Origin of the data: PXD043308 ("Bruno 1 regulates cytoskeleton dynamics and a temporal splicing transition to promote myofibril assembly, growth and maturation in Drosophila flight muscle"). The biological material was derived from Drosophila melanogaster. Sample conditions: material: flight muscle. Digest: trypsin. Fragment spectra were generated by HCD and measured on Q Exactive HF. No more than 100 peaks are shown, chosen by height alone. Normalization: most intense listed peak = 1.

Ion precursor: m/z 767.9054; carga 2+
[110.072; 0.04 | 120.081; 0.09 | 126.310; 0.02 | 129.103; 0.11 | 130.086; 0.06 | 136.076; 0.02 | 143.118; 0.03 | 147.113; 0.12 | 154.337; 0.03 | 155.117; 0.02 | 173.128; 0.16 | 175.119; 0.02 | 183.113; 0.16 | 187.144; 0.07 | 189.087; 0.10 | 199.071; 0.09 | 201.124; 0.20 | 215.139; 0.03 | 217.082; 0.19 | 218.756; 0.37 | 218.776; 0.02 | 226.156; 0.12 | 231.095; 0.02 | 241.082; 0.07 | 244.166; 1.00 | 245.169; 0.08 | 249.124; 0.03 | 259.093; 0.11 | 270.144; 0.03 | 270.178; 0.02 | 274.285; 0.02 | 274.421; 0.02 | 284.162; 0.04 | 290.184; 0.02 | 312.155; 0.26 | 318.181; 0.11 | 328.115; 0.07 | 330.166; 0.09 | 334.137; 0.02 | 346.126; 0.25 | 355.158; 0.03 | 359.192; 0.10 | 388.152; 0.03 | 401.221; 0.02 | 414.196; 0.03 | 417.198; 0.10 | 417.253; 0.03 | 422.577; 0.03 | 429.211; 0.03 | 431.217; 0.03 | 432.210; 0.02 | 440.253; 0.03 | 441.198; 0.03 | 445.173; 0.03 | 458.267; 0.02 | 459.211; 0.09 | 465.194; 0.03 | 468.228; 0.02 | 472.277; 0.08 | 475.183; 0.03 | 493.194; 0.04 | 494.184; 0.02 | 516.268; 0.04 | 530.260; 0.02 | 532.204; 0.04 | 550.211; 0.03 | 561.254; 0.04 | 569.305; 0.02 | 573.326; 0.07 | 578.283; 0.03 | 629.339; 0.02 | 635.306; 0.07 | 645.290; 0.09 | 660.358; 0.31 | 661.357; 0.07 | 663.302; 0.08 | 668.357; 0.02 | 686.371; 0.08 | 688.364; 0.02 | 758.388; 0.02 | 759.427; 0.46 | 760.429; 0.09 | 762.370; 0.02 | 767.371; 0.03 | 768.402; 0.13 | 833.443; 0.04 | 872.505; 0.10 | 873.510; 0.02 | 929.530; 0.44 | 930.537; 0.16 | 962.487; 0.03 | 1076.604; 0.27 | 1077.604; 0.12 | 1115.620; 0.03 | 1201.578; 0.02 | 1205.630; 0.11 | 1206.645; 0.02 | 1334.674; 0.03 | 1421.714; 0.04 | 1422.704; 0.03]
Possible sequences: {"ISEEFGIVSTLDPK": "secure"}
Modified residues: none
Molecular formula: C69H111N15O24
Theoretical neutral mass: 1533.7926 Da
Precursor error: +2.3 ppm
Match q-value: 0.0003
Measured neutral mass: 1533.796 Da
Marked peaks: imm F = 120.081, y1-18 = 129.103, y1-17 = 130.086, y1 = 147.113, a2 = 173.128, b2-18 = 183.113, int(TL-28) = 187.144, int(ST) = 189.087, int(SE-18) = 199.071, b2 = 201.124, int(TL) = 215.139, int(SE) = 217.082, y2-18 = 226.156, int(EE-28) = 231.095, int(EE-18) = 241.082, y2 = 244.166, y2 isotope = 245.169, int(EE) = 259.093, b3-18 = 312.155, int(FGI) = 318.181, int(SEE-18) = 328.115, b3 = 330.166, int(SEE) = 346.126, y3 = 359.192, int(STLD) = 417.198, int(FGIV) = 417.253, a4 = 431.217, b4-18 = 441.198, b4 = 459.211, y4 = 472.277, int(SEEF) = 493.194, y5 = 573.326, a6 = 635.306, b6-18 = 645.290, y6 = 660.358, y6 isotope = 661.357, b6 = 663.302, y7 = 759.427, y7 isotope = 760.429, y8 = 872.505, y8 isotope = 873.510, y9 = 929.530, y9 isotope = 930.537, b9 = 962.487, y10 = 1076.604, y10 isotope = 1077.604, y11 = 1205.630, y12 = 1334.674, y13 = 1421.714